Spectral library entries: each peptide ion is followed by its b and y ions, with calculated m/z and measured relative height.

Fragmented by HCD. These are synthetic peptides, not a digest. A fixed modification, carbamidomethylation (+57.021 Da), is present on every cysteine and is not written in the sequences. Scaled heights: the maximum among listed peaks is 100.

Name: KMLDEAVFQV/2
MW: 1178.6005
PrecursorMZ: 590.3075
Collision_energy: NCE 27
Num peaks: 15
118.086 7 y1
246.145 15 y2
260.143 1 b2
344.670 1 b6++
373.227 3 b3
393.213 8 y3
394.205 4 b7++
467.739 2 b8++
488.254 3 b4
531.768 2 b9++
617.296 5 b5
688.333 23 b6
787.402 100 b7
934.470 37 b8
1062.529 11 b9

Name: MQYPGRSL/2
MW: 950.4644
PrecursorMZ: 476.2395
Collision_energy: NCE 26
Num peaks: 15
132.102 1 y1
219.134 1 y2
260.106 85 b2
265.158 8 y5++
346.690 6 y6++
367.176 1 b6++
375.235 1 y3
410.719 2 y7++
423.170 15 b3
432.257 4 y4
520.222 1 b4
529.309 100 y5
692.373 89 y6
733.345 1 b6
820.431 8 y7

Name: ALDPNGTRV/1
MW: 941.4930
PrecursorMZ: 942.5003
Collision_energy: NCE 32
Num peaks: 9
274.187 1 y2
300.155 1 b3
375.235 1 y3
432.257 1 y4
568.273 1 b6
643.352 100 y6
669.320 1 b7
758.379 1 y7
825.421 1 b8

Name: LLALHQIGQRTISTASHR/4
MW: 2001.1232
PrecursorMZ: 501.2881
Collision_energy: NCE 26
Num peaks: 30
156.593 1 y2++
175.119 2 y1
200.109 1 y3++
227.175 13 b2
235.627 1 y4++
286.151 1 y5++
298.213 2 b3
312.178 1 y2
329.667 1 y6++
399.210 5 y3
470.247 3 y4
477.953 1 b13+++
485.599 1 y13+++
531.285 15 y14+++
548.355 1 b5
568.980 8 y15+++
571.295 2 y5
578.813 1 y10++
592.659 100 y16+++
607.323 7 y11++
616.367 1 b11++
630.354 42 y17+++
658.327 2 y6
663.865 4 y12++
676.414 1 b6
716.425 1 b13++
727.895 6 y13++
766.949 1 b14++
796.424 2 y14++
802.468 1 b15++

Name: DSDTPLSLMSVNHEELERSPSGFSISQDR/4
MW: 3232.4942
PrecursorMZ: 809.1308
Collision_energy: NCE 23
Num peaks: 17
175.119 7 y1
203.066 10 b2
318.093 13 b3
419.141 42 b4
705.353 21 y6
729.686 3 y19+++
733.355 5 y13++
775.694 4 b21+++
802.377 14 y21+++
840.071 9 y22+++
869.082 17 y23+++
906.777 10 y24+++
939.128 100 y25+++
972.810 9 y26+++
1011.152 19 y27+++
1044.491 6 y18++
1137.541 6 y20++

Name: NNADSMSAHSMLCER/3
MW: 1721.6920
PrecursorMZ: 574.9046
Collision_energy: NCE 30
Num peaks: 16
175.119 34 y1
229.093 47 b2
300.130 17 b3
464.192 9 y3
466.707 46 y7++
502.226 6 y8++
545.742 67 y9++
577.276 32 y4
611.262 44 y10++
654.778 95 y11++
708.317 31 y5
712.292 91 y12++
747.810 100 y13++
795.349 86 y6
932.408 43 y7
1090.477 8 y9

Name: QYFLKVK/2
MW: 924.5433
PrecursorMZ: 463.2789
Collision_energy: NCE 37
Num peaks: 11
147.113 98 y1
246.181 100 y2
292.129 9 b2
317.718 10 y5++
374.276 74 y3
439.198 8 b3
487.360 68 y4
634.429 53 y5
680.377 1 b5
779.445 4 b6
797.492 7 y6

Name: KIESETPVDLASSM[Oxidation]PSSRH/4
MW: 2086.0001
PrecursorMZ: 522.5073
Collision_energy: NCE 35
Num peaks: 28
156.077 27 y1
242.186 2 b2
292.151 11 y5++
344.679 2 b6++
365.669 6 y6++
371.229 5 b3
393.206 2 b7++
399.210 5 y3
409.185 5 y7++
452.701 13 y8++
458.261 3 b4
467.226 2 y13+++
486.242 7 y4
488.219 20 y9++
544.761 7 y10++
583.295 100 y5
587.304 18 b5
602.275 15 y11++
651.809 3 y12++
688.351 55 b6
700.335 4 y13++
730.330 7 y6
817.362 7 y7
884.472 3 b8
904.394 13 y8
975.431 6 y9
999.499 10 b9
1203.542 1 y11

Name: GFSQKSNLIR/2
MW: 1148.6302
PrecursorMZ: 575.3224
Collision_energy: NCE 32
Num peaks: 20
175.119 33 y1
205.097 39 b2
288.203 10 y2
292.129 15 b3
365.732 9 y6++
401.287 6 y3
420.188 3 b4
429.761 6 y7++
473.277 67 y8++
515.330 18 y4
546.812 15 y9++
548.283 2 b5
602.362 100 y5
635.315 3 b6
730.457 74 y6
749.358 1 b7
858.516 23 y7
862.442 4 b8
945.548 42 y8
975.526 3 b9

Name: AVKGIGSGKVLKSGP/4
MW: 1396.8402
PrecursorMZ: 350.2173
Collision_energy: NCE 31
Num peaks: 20
116.071 100 y1
171.113 33 b2
173.092 57 y2
260.124 24 y3
299.208 7 b3
356.229 40 b4
364.737 8 y7++
388.219 72 y4
393.248 14 y8++
436.764 23 y9++
465.274 46 y10++
469.313 6 b5
501.303 77 y5
521.816 6 y11++
550.327 32 y12++
600.372 42 y6
614.375 14 y13++
728.466 6 y7
785.488 8 y8
929.541 14 y10

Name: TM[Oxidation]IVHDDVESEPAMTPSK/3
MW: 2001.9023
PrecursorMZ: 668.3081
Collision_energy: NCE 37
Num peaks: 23
147.113 15 y1
234.145 20 y2
249.090 26 b2
299.655 2 b5++
331.198 100 y3
357.168 4 b6++
362.174 10 b3
366.191 30 y7++
414.681 32 b7++
432.245 26 y4
461.243 6 b4
563.286 15 y5
598.302 6 b5
634.323 25 y6
731.376 79 y7
828.356 40 b7
860.418 3 y8
927.424 23 b8
947.450 9 y9
1056.467 8 b9
1076.493 3 y10
1143.499 2 b10
1272.541 2 b11

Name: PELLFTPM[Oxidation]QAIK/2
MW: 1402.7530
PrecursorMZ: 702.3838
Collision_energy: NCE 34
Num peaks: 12
147.113 55 y1
227.103 100 b2
260.197 12 y2
340.187 76 b3
453.271 10 b4
459.293 10 y4
589.336 5 y10++
703.381 38 y6
804.428 17 y7
951.497 24 y8
1064.581 18 y9
1177.665 10 y10